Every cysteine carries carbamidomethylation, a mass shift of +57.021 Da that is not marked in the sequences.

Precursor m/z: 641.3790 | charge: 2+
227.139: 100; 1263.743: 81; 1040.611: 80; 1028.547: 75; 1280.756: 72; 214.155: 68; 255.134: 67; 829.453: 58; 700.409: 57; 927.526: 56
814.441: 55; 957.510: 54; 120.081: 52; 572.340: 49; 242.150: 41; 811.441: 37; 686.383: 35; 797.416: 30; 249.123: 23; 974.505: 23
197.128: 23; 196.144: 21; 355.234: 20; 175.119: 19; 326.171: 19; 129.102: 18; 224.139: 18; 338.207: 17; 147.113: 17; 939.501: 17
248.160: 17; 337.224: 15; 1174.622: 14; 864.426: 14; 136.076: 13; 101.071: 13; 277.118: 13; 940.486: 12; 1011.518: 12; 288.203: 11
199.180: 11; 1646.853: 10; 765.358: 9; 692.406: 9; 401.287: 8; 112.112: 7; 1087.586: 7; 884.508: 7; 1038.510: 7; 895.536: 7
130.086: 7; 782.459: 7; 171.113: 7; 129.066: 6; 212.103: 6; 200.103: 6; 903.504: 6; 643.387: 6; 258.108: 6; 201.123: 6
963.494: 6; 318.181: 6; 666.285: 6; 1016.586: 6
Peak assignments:
147.113	y1
248.160	y2
572.340	y5
686.383	y6
814.441	y7
927.526	y8
1040.611	y9
242.150	b2
355.234	b3
129.102	y1-H2O
130.086	y1-NH3
797.416	y7-NH3
224.139	b2-H2O
337.224	b3-H2O
338.207	b3-NH3
692.406	b6-H2O
903.504	b8-H2O
1016.586	b9-H2O
101.071	a1
214.155	a2
First choice: QILIQNPNLTK
P(correct): 99%
Alternatives: nothing close
Modifications: none
Chemical formula: C57H100N16O17
Theoretical neutral mass: 1280.7452 Da
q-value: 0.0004
Observed mass: 1280.743 Da
Residues the ladder does not order: Q1-I2, P7-L9

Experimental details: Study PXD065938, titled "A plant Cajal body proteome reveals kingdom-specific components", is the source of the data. Sample species: Nicotiana benthamiana. Recorded for this sample: material: leaf nuclear fractions and isolated Cajal bodies; extract: fluorescence-activated sorted nuclei and particles, crosslink reversed; method: label-free, Orbitrap Exploris 480, top20 HCD; pooled peak list. Proteins were cut into peptides with trypsin. Note that fragments of known charge are reported as if singly charged.